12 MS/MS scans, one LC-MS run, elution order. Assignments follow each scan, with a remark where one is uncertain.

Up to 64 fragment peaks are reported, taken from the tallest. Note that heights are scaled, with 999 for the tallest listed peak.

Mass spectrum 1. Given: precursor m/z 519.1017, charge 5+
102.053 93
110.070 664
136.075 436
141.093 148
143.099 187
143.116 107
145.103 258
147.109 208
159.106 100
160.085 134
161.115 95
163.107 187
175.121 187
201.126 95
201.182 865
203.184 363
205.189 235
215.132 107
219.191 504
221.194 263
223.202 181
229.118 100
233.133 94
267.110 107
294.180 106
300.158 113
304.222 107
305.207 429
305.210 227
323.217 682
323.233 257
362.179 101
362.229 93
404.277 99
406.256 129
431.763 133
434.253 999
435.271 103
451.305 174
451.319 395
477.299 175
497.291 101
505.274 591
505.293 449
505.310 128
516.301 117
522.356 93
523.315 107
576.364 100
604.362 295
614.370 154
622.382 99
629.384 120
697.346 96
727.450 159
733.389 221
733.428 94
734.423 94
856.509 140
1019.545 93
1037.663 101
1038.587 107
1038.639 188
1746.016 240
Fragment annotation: 451.319 [y1 +K(+304.21)], 614.370 [y2 +Y], 856.509 [y4 +EL], 1746.016 [y9], 505.293 [b2 +(+304.21)-AE], 733.389 [b4 +DI], 477.299 [a2], 136.075 [imm(Y)], 305.210 [whole tag]
Plausible peptides: {"(+304.21)-AEDIIK(+304.21)EQVTELYK(+304.21)": 0.50}

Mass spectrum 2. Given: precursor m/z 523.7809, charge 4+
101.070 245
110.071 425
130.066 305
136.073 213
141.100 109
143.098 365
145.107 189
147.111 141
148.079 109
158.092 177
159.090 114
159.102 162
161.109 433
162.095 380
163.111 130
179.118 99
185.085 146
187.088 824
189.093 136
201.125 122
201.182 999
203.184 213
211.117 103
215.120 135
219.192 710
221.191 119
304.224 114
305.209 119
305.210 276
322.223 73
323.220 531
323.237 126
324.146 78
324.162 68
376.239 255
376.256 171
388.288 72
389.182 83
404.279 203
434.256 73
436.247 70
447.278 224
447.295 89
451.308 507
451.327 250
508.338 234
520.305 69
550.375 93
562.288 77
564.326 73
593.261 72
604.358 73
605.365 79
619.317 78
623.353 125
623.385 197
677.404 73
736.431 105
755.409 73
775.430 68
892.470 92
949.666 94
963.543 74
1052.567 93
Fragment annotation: no assignments
Plausible peptides: no confident match

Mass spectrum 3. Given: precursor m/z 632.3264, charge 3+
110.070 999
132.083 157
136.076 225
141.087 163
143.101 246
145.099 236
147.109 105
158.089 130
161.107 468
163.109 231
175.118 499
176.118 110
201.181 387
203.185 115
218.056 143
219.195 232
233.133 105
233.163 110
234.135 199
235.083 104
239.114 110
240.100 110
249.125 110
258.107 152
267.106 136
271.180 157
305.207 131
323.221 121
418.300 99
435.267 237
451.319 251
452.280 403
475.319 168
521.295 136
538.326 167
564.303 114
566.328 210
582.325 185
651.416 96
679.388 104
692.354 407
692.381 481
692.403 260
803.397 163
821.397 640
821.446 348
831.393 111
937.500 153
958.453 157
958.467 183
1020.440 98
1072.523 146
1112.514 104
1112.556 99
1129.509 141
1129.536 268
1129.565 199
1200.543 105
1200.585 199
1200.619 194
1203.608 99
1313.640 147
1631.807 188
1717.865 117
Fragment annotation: no assignments
Plausible peptides: unassigned

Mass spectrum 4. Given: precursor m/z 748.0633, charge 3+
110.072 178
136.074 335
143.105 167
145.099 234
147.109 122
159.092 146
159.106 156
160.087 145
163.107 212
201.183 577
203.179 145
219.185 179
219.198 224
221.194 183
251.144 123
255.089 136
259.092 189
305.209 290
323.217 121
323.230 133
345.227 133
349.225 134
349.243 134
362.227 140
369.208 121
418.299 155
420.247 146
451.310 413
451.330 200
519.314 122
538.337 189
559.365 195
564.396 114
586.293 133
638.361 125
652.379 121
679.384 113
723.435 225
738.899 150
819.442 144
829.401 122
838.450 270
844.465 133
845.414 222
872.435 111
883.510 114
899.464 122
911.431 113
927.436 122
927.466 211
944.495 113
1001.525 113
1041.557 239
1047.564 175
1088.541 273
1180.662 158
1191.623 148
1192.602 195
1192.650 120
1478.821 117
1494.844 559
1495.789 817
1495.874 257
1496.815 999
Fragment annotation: 451.310 [y1 +K(+304.21)], 564.396 [y2 +L], 586.293 [y7(2+)], 911.431 [y12-NH3(2+)], 136.074 [imm(Y)]
Plausible peptides: {"(+304.21)-VQRYGYMTMEDLK(+304.21)": 0.40}

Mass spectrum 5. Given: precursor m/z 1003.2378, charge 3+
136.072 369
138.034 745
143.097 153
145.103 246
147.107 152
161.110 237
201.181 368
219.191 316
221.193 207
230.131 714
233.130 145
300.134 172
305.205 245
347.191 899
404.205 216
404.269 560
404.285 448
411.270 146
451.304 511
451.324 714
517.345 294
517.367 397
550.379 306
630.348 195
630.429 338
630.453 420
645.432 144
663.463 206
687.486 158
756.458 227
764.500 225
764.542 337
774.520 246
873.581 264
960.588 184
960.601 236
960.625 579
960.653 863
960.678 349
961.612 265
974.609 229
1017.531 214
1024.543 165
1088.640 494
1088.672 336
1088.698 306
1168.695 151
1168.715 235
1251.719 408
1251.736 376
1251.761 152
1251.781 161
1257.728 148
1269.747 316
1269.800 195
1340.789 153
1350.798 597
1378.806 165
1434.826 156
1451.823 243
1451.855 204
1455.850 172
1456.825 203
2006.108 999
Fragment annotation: no assignments
Plausible peptides: no reliable match

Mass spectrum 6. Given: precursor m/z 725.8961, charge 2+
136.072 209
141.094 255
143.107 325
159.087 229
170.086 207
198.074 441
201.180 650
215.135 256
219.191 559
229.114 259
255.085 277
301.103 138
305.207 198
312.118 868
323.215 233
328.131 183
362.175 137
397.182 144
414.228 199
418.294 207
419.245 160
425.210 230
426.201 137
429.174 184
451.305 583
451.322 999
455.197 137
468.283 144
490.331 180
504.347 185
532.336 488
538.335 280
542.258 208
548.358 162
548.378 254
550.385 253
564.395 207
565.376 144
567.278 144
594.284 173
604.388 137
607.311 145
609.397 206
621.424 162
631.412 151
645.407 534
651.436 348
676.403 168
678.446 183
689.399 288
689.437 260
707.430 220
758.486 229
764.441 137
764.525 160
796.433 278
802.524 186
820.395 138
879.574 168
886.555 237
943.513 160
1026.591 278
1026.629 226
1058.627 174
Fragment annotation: no assignments
Plausible peptides: not identified

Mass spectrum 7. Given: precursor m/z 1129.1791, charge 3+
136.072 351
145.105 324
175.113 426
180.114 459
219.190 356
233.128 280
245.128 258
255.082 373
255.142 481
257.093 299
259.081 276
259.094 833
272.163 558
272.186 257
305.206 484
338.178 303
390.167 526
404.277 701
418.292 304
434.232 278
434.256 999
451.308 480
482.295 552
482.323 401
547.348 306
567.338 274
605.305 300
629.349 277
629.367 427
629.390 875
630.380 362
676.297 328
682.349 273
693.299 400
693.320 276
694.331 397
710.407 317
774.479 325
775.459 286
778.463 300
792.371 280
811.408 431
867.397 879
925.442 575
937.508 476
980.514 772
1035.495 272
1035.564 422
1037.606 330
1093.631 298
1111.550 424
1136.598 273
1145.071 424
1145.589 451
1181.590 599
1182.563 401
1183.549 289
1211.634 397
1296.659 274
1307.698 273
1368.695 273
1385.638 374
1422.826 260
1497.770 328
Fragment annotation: 482.295 [y4], 629.367 [y5 +F], 404.277 [b1 +(+304.21)-V], 567.338 [b2 +Y], 811.408 [b4 +DE], 925.442 [b5 +N], 1182.563 [b7 +WA], 255.142 [y2-NH3], 136.072 [imm(Y)]
Plausible peptides: {"(+304.21)-VYDENWANDENSFEADFGAYDFPIPR": 0.90}
Calculated mass: 3384.5154 Da | Explained intensity: 16%

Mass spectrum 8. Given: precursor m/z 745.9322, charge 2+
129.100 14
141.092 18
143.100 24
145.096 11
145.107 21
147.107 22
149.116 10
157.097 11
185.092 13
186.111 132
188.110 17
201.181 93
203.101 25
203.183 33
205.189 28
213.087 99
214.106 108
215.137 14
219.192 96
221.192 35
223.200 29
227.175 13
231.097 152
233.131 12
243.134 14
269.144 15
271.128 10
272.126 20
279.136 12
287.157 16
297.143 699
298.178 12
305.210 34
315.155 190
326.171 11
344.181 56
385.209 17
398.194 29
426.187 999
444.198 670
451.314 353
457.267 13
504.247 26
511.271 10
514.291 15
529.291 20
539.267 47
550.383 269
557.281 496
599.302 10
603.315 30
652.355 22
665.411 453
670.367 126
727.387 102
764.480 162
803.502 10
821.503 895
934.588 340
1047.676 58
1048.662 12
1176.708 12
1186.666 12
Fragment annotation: no assignments
Plausible peptides: no reliable match

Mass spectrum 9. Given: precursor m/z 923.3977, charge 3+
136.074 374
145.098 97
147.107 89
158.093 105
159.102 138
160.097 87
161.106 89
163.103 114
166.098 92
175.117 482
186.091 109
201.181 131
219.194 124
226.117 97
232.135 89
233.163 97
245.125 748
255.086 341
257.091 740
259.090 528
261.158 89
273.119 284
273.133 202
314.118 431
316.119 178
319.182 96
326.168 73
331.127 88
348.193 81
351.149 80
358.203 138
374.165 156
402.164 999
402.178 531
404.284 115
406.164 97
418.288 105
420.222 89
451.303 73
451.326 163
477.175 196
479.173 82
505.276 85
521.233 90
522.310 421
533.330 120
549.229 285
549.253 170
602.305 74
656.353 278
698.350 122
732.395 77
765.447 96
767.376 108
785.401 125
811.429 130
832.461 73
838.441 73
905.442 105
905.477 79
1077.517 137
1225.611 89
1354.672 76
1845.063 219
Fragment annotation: no assignments
Plausible peptides: unidentified

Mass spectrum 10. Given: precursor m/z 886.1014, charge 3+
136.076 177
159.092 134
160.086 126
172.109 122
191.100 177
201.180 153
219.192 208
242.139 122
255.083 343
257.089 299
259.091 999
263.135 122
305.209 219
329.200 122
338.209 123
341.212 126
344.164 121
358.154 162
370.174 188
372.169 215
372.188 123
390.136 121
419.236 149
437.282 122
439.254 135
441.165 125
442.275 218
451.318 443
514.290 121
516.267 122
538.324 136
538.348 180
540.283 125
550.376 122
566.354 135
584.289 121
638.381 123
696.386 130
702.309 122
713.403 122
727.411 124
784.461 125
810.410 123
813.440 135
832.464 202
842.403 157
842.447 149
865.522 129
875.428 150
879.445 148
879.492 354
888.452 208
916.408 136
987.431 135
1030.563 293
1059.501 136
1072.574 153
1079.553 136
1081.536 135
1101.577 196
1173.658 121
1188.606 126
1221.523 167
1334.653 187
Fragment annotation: no assignments
Plausible peptides: unidentified

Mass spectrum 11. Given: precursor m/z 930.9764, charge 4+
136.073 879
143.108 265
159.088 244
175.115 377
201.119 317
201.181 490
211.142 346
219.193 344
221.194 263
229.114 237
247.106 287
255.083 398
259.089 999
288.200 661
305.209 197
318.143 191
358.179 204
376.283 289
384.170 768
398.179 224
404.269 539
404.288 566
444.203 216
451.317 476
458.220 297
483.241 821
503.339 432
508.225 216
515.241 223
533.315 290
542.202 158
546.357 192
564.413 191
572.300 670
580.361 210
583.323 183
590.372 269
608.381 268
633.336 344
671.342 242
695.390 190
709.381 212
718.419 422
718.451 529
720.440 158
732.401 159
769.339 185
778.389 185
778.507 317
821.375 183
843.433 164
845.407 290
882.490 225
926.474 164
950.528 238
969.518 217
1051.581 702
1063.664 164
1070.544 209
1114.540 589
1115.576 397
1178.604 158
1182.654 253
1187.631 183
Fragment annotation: no assignments
Plausible peptides: none found

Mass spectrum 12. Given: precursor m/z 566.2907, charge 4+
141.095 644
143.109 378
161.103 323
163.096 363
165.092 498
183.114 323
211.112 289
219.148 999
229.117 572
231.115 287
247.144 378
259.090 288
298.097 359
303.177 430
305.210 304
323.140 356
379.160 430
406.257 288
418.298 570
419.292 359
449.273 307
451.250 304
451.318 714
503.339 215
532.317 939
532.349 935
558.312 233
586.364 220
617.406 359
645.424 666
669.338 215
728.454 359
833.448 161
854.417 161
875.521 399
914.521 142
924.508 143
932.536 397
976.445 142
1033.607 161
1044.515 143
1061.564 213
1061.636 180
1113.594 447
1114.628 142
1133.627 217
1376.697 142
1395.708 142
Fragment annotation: no assignments
Plausible peptides: unknown

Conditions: Species of origin: Arachis hypogaea. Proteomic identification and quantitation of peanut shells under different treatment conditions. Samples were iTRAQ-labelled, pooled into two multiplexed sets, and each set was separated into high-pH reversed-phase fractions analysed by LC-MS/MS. The sample: run type: fraction series; material: shell; extract: high-pH reversed-phase peptide fraction; itraq channels: mixed treatment conditions. Protease used: trypsin. The instrument used was TripleTOF 5600.